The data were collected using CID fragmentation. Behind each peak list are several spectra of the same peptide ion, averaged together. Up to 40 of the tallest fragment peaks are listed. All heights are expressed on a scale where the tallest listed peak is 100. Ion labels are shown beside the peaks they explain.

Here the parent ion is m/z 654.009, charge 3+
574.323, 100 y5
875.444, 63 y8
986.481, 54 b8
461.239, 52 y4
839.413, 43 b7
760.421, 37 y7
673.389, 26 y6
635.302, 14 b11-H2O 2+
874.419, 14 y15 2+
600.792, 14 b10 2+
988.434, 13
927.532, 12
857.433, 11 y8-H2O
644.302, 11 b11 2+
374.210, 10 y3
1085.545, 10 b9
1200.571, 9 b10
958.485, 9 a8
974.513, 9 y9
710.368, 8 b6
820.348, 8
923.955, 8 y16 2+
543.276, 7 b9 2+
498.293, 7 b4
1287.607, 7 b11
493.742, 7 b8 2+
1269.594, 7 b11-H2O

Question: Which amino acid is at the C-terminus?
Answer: Arginine, i.e. R.

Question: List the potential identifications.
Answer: IVERPDEFVDSVLSAQR
Probability: 99%

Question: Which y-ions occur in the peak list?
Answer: y3, y4, y5, y6, y7, y8, y9, y15 and y16.

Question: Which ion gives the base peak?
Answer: What appears at m/z 574.323 is y5, namely the last 5 residues (LSAQR), charge 1+.

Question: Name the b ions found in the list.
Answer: b4, b6, b7, b8, b9, b10 and b11.